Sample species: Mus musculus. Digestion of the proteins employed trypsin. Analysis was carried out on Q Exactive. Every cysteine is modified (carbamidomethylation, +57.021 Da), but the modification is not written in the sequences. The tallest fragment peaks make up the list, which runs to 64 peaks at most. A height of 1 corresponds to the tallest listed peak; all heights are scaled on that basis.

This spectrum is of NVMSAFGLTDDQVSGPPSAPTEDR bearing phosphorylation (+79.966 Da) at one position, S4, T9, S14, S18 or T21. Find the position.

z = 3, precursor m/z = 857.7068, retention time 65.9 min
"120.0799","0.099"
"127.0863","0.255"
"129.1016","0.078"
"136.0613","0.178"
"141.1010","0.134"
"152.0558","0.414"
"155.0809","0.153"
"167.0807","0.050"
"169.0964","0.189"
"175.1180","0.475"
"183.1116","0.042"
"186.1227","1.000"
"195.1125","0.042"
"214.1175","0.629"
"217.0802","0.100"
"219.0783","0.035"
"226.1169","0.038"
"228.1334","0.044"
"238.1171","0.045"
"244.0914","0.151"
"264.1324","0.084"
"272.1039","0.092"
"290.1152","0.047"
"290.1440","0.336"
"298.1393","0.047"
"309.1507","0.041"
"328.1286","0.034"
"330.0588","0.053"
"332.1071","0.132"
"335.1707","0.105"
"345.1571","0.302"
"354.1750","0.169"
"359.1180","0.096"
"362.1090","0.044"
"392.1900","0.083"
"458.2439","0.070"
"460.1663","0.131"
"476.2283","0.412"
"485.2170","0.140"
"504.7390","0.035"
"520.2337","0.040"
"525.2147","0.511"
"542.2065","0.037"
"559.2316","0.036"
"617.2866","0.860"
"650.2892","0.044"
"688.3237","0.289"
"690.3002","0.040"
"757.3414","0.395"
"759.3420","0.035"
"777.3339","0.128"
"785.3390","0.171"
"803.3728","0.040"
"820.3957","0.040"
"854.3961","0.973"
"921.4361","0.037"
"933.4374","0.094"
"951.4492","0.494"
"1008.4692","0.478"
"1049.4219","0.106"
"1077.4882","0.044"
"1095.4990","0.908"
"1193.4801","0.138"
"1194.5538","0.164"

Modified at S18: NVMSAFGLTDDQVSGPPS[+79.9663]APTEDR. Judged by y(5)(2+) at 309.1507, y(5) at 617.2866 and y(6) at 688.3237, the fit is to S18 and not to T21. y(9)(2+) at 525.2147 and y(9) at 1049.4219 will fit S18 but will not fit S14. Judged by y(9)(2+) at 525.2147, y(9) at 1049.4219 and y(11) at 1193.4801, the fit is to S18 and not to T9.

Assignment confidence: high
Peak assignments:
Imm-F: 120.08
internal GP-CO: 127.09
internal AP-CO: 141.10
internal GP: 155.08
internal AP: 169.10
y(1): 175.12
a(2): 186.12
internal PP: 195.11
b(2): 214.12
internal TD: 217.08
internal MS: 219.08
internal QV: 228.13
internal DQ: 244.09
internal MSA-H2O: 272.10
internal MSA: 290.12
y(2): 290.14
y(5)(2+): 309.15
b(3)-NH3: 328.13
internal TDD: 332.11
b(3): 345.16
internal DDQ: 359.12
internal PPS[+79.9663]: 362.11
internal TDDQ: 460.17
y(9)-H3PO4(2+): 476.23
b(5)-H2O: 485.22
y(10)-H3PO4(2+): 504.74
y(4): 520.23
y(9)(2+): 525.21
y(5): 617.29
b(6): 650.29
y(6): 688.32
y(7)-H3PO4: 757.34
b(8)-NH3: 803.37
b(8): 820.40
y(8)-H3PO4: 854.40
b(9): 921.44
y(9)-H3PO4: 951.45
y(10)-H3PO4: 1008.47
y(9): 1049.42
y(11)-H3PO4: 1095.50
y(11): 1193.48
y(12)-H3PO4: 1194.55